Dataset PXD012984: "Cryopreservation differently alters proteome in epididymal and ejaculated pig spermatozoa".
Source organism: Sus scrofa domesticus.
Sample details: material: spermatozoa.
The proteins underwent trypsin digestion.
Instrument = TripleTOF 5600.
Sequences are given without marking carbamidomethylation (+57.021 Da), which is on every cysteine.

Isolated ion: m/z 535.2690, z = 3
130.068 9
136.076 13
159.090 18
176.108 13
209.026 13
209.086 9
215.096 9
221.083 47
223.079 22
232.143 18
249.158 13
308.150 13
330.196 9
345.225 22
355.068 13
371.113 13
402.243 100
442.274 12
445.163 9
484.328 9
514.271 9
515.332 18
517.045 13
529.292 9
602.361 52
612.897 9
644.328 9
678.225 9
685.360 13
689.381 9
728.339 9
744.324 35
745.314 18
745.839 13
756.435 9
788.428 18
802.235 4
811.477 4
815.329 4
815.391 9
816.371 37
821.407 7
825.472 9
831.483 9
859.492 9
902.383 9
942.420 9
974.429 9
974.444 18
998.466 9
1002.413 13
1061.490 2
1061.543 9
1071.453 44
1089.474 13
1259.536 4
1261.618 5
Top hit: IYEHSDAWSLGIGR
How sure: 99%
Other possibilities: nothing close
Formula: C72H106N20O22 | Monoisotopic mass: 1602.7791 Da | Share of listed intensity explained: 45% | Cleavages seen: 8 of 13 | Residues the ladder does not order: I1-H4, S5-D6, G13-R14
Fragment ions: 136.076 imm. Y; 159.090 imm. W; 232.143 y2; 249.158 a2; 345.225 y3; 402.243 y4; 515.332 y5; 602.361 y6; 745.314 b6; 788.428 y7; 859.492 y8; 974.444 a8; 1002.413 b8; 1061.543 y10; 1071.453 b9-H2O; 1089.474 b9